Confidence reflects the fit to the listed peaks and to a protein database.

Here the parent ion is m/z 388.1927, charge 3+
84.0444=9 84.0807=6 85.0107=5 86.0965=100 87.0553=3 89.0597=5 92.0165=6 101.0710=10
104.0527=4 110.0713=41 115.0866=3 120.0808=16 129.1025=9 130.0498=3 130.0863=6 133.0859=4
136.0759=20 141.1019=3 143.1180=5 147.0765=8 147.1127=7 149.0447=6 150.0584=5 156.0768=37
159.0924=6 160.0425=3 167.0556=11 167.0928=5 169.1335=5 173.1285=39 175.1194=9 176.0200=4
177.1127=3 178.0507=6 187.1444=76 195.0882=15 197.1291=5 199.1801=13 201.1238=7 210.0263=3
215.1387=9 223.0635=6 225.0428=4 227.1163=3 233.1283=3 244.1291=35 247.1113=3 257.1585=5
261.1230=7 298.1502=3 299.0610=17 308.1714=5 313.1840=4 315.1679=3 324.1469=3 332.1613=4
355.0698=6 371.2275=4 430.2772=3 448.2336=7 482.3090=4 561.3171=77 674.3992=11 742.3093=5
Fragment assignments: nothing assigned
Best hit: none found

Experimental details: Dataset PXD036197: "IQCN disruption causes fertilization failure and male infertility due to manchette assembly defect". Organism: Mus musculus. Sample details: strain: C57BL/6J; material: testis; time: 8 weeks of age; extract: calmodulin immunoprecipitation eluate. The peptides result from digestion with trypsin. Mass spectrometer: Q Exactive HF. The peak lists were processed by MaxQuant, which moves fragments of known charge to their 1+ m/z.